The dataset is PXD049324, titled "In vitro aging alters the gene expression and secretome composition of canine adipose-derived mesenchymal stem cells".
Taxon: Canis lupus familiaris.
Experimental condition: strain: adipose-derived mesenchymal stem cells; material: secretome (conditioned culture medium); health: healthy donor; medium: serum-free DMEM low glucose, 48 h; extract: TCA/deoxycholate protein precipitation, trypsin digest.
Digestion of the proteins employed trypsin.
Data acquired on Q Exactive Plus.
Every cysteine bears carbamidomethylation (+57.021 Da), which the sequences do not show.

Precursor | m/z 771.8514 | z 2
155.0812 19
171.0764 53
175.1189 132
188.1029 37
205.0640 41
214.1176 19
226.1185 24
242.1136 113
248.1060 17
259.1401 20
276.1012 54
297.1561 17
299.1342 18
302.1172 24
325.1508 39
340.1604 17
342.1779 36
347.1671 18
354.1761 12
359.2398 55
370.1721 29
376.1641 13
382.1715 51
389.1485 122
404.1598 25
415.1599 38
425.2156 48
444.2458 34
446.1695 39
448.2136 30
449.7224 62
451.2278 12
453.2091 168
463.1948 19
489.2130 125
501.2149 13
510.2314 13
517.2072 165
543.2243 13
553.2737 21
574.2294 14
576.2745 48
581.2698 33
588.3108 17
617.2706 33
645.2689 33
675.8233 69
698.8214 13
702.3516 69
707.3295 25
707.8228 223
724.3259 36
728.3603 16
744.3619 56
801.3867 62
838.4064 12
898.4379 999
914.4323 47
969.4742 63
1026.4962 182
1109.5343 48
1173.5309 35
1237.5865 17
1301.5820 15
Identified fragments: 175.1189: y1, 347.1671: y3, 448.2136: y4, 576.2745: y6, 744.3619: y8, 801.3867: y9, 898.4379: y10, 449.7224: y10²⁺, 969.4742: y11, 1026.4962: y12, 1173.5309: y13, 1301.5820: y15, 707.8228: y16²⁺, 242.1136: b3, 299.1342: b4, 370.1721: b5, 517.2072: b6, 574.2294: b7, 645.2689: b8, 1109.5343: y13-CH4SO, 1237.5865: y15-CH4SO, 675.8233: y16-CH4SO²⁺, 698.8214: y16-H2O²⁺, 453.2091: b6-CH4SO, 510.2314: b7-CH4SO, 581.2698: b8-CH4SO, 214.1176: a3, 342.1779: a5, 489.2130: a6, 617.2706: a8, 155.0812: int. PG, 171.0764: int. P[Oxidation]G, 205.0640: int. M[Oxidation]G, 226.1185: int. GAP, 276.1012: int. GAM[Oxidation], 297.1561: int. PAGA, 389.1485: int. P[Oxidation]GAM[Oxidation], 446.1695: int. P[Oxidation]GAM[Oxidation]G, 451.2278: int. PGPAGA
Interpretation: GAP[Oxidation]GAM[Oxidation]GAPGPAGATGDR
Chance of being right: 0.90
Other contenders: n/a
Calculated monoisotopic mass: 1541.6893 Da
Error: -0.7 ppm
Bond coverage: 13 of 17
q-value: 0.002
Protein's organism: Canis lupus
Stretches of unproven order: G1-A2, P11-A12, G13-A14, G16-D17